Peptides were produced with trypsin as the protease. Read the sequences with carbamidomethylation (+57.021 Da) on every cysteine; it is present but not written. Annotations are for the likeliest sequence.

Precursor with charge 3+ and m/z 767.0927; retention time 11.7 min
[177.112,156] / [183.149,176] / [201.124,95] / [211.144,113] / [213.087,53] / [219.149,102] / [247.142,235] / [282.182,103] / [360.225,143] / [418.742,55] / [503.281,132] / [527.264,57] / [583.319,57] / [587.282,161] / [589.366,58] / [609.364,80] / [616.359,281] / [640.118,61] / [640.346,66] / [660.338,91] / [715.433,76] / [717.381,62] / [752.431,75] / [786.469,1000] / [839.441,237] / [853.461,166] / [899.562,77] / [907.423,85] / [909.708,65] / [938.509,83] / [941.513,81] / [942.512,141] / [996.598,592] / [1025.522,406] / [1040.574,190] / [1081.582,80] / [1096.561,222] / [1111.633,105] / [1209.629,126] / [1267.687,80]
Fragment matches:
503.28 → y4
616.36 → y5
715.43 → y6
786.47 → y7
899.56 → y8
996.60 → y9
1111.63 → y10
247.14 → b2
360.23 → b3
717.38 → b6
219.15 → a2
183.15 → internal-PI-28
211.14 → internal-PI
213.09 → internal-DP
282.18 → internal-PIA
587.28 → internal-PFAGVD
Suggested sequence: FVLLDEPFAGVDPIAVIDIQK (very strong, 99%)
Precursor mass error: +2.2 ppm
Intensity explained: 55%
Backbone bonds with an ion: 10 of 20
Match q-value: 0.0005
Precursor neutral mass: 2298.256 Da
Residues the ladder does not order: F1-V2, L4-E6, P7-V11, D18-K21